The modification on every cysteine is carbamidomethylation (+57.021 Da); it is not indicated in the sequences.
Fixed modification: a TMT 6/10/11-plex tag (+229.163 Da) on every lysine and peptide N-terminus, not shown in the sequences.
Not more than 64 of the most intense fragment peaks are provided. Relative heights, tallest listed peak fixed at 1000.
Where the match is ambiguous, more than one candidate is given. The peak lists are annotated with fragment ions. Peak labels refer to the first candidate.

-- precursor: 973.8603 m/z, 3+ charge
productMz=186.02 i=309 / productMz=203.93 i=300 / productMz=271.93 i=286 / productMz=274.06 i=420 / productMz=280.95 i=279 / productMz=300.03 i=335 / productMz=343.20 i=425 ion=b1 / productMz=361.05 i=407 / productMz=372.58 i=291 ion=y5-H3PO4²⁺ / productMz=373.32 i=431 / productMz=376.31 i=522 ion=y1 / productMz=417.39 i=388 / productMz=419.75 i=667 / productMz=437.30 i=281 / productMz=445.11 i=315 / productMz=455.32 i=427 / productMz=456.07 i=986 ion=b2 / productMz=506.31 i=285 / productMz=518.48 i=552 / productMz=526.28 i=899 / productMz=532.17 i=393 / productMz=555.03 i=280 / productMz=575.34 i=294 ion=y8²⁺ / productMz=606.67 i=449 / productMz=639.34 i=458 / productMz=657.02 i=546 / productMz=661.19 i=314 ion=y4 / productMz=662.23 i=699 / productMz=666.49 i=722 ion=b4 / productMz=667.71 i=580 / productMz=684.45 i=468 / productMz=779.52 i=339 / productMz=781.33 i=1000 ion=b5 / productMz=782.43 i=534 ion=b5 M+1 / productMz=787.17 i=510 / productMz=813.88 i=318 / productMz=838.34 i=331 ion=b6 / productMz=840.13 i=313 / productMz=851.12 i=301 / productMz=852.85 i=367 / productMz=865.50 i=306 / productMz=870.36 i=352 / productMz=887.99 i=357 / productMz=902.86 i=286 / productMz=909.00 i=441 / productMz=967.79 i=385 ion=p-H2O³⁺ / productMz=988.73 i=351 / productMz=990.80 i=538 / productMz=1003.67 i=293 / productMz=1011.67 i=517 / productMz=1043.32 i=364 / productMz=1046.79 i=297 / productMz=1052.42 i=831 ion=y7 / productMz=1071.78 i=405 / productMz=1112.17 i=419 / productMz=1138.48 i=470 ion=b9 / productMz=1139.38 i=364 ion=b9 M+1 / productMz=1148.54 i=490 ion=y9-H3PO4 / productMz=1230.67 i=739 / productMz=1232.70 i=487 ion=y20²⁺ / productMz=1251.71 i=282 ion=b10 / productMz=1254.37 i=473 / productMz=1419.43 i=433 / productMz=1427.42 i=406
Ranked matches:
1. LLPIDGANDLFFQPPPLT(ph)PTSK, 65%
2. LLPIDGANDLFFQPPPLTPTS(ph)K, 30%
Protein's organism: Homo sapiens

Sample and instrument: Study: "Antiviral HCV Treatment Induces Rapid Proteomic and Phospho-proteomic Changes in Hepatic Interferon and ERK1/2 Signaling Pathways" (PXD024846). Sample organism: Homo sapiens. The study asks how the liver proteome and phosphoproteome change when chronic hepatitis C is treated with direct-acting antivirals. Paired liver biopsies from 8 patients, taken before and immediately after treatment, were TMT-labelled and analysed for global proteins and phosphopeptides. Sample conditions: material: liver biopsy; clinical group: chronic hepatitis C virus infection; treatment: before and after direct-acting antiviral therapy mixed in TMT plex. Mass spectrometer used: Orbitrap Fusion. Expect fragment mass errors of up to 0.5 m/z.